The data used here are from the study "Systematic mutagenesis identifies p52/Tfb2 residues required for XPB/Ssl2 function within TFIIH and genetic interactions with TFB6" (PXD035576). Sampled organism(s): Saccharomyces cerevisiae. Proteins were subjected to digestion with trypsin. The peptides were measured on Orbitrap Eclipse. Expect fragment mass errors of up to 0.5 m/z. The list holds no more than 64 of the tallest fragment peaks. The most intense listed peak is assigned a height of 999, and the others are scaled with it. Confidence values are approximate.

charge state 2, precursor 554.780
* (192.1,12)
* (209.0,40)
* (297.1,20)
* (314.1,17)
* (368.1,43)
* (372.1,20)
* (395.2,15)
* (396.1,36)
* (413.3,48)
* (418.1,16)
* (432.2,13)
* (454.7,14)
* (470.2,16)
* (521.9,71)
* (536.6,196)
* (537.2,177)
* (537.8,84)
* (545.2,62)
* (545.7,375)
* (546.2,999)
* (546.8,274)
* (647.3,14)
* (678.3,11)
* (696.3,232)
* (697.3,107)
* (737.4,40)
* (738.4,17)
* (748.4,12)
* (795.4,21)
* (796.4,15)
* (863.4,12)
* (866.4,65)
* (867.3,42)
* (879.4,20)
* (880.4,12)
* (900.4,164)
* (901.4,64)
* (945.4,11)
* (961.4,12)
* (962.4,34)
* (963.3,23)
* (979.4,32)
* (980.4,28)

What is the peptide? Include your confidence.
1. QNAVPEWHK: firm, 99%

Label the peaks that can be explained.
b4-NH3 at 396.1; b4 at 413.3; y3 at 470.2; precursor-H2O++ at 546.2; y5 at 696.3; y5 isotope at 697.3; y6 at 795.4; y7 at 866.4; y7 isotope at 867.3

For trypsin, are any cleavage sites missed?
None.

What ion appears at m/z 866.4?
The ion y7 accounts for m/z 866.4: the last 7 residues (AVPEWHK), charge 1+.

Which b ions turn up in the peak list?
b4.